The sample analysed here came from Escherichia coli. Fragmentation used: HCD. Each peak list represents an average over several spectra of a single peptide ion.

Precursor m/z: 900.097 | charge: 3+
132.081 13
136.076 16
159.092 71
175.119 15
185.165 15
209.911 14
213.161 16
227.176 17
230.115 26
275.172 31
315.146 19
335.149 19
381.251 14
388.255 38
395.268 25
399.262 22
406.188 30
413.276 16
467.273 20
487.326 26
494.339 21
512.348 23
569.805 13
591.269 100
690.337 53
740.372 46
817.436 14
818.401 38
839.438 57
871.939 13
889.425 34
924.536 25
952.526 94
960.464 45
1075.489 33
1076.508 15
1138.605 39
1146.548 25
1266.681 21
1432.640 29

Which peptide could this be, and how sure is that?
RNPVSGEVLWQGNDADAAQVGQAC(+57.02)R (very high, 99%)

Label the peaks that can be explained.
159.092 is imm W, 175.119 is y1, 185.165 is int VL-28, 213.161 is int VL, 315.146 is int WQ, 335.149 is y2, 406.188 is y3, 467.273 is b4, 569.805 is b10^2, 591.269 is y5, 690.337 is y6, 740.372 is b7, 818.401 is y7, 839.438 is b8, 889.425 is y8, 924.536 is a9, 952.526 is b9, 960.464 is y9, 1075.489 is y10, 1076.508 is y10 13C, 1138.605 is b10, 1146.548 is y11, 1266.681 is b11, 1432.640 is y14

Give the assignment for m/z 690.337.
The peak at m/z 690.337 comes from y6, that is, the last 6 residues (VGQACR), charge 1+.

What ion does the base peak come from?
The peak at m/z 591.269 is y5: the last 5 residues (GQACR), charge 1+.

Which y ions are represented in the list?
y1, y2, y3, y5, y6, y7, y8, y9, y10, y11 and y14.